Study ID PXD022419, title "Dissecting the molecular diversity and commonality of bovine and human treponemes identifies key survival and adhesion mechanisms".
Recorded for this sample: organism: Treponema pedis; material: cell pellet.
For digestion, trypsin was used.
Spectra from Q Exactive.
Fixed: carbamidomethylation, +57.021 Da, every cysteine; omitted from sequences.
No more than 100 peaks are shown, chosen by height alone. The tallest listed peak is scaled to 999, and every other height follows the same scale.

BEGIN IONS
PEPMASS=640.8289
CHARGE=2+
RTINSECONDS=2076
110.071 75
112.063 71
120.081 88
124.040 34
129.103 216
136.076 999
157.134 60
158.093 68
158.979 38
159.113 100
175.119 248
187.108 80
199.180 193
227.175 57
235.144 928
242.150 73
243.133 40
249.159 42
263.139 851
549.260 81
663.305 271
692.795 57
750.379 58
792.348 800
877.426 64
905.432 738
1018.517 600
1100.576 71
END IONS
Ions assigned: y1 = 175.119; y5 = 549.260; y6 = 663.305; y7 = 792.348; y8 = 905.432; y9 = 1018.517; b2 = 263.139; y1-NH3 = 158.093; a2 = 235.144; int(LI-CO) = 199.180; int(LI) = 227.175; int(IE) = 243.133; imm(Y) = 136.076
Possible identities:
#1 VYLIENTSGER	very strong
Chemical formula: C55H89N15O20
Calculated monoisotopic mass: 1279.6408 Da
Precursor mass error: +1.9 ppm
Share of listed intensity explained: 84%
Neutral mass: 1279.643 Da
Residues whose order the peaks leave open: V1-Y2, T7-E10